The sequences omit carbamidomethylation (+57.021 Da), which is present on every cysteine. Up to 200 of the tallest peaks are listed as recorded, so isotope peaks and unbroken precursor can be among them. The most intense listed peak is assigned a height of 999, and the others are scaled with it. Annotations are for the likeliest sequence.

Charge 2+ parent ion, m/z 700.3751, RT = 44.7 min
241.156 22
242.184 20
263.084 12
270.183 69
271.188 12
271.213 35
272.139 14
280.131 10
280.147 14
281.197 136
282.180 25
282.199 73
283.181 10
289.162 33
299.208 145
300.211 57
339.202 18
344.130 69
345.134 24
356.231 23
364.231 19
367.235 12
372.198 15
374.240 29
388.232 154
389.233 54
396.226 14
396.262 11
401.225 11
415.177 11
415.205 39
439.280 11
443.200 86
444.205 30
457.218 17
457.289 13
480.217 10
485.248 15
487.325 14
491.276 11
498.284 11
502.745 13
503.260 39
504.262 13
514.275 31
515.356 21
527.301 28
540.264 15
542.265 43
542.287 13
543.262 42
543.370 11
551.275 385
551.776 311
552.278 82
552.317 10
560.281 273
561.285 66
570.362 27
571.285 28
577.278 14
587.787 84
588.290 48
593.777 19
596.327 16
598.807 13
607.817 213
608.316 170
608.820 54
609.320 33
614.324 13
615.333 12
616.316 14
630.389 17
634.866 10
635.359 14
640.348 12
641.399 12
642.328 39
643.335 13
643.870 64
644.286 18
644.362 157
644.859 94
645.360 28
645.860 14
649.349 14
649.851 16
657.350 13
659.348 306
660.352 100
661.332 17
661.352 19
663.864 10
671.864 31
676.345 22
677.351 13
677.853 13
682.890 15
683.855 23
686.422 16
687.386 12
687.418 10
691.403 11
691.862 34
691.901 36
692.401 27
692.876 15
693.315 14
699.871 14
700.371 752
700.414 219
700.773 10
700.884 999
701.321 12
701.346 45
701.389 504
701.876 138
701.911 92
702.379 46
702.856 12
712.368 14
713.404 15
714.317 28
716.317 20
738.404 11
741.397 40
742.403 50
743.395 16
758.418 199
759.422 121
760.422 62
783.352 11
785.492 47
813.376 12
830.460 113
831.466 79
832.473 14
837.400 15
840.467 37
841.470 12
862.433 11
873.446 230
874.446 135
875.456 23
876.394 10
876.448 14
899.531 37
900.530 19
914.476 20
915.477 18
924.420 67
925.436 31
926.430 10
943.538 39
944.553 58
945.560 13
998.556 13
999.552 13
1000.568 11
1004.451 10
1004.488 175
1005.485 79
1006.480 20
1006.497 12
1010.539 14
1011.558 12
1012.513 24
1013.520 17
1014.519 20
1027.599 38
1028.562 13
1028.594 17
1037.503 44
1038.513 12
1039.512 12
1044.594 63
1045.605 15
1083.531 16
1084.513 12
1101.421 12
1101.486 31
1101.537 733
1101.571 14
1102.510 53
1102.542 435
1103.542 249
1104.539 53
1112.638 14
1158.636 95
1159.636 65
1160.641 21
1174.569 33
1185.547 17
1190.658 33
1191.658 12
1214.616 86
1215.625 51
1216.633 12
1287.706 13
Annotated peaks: y3 +GGR at 289.162; y4 +V at 388.232; y5 +D at 503.260; y6 +G at 560.281; y7 +V at 659.348; y8 +V at 758.418; y9 +D at 873.446; y10 +M at 1004.488; y10^2 at 502.745; y11 +P at 1101.537; y11^2 at 551.275; y12 +L at 1214.616; y12^2 at 607.817; y13^2 +K at 671.864; b3 +GKL at 299.208; b4 +P at 396.262; b5 +M at 527.301; b6 +D at 642.328; b7 +V at 741.397; b8 +V at 840.467; b10 +GD at 1012.513; y3-17 at 272.139; y5-18 at 485.248; y6-18 at 542.265; y11-18 at 1083.531; y11-17 at 1084.513; y12-18^2 at 598.807; b3-18 at 281.197; b3-17 at 282.180; a3 at 271.213; a7 at 713.404; p-17^2 at 691.862; p^2 at 700.371; internal-PMD at 344.130; internal-PMDV at 443.200; b3-17 iso1 at 283.181; b3 iso1 at 300.211; internal-PMD iso1 at 345.134; y4 iso1 at 389.233; internal-PMDV iso1 at 444.205; y5 iso1 at 504.262; y11^2 iso1 at 551.776; y11^2 iso2 at 552.278; y6 iso1 at 561.285; y12^2 iso1 at 608.316; y12^2 iso2 at 608.820; y12^2 iso3 at 609.320; b6 iso1 at 643.335; y7 iso1 at 660.352; y7 iso2 at 661.352; y8 iso1 at 759.422; y8 iso2 at 760.422; b8 iso1 at 841.470; y9 iso1 at 874.446; y9 iso2 at 875.456; y10 iso1 at 1005.485; y10 iso2 at 1006.480; b10 iso1 at 1013.520; b10 iso2 at 1014.519; y11 iso1 at 1102.542; y11 iso2 at 1103.542; y11 iso3 at 1104.539; y12 iso1 at 1215.625; y12 iso2 at 1216.633
Rank 1: GKLPMDVVGDVGGR (confidence 99%)
Molecular formula: C59H102N18O19S; Precursor mass error: +4.8 ppm; Intensity explained: 56%; Bond coverage: 11 of 13; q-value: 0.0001
Further peaks fit a co-eluting peptide: LPYQNVQALQVK/2 at m/z 700.90, with y3 at 374.240; y4 at 487.325; y6 at 686.422; y7 at 785.492; y8 at 899.531; b8 at 914.476; y9 at 1027.599; y10 at 1190.658; y11 at 1287.706

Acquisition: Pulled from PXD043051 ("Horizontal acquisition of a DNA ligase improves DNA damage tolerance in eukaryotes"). Organism(s): Adineta vaga. The digest was prepared with trypsin. Mass spectrometer used: timsTOF Pro.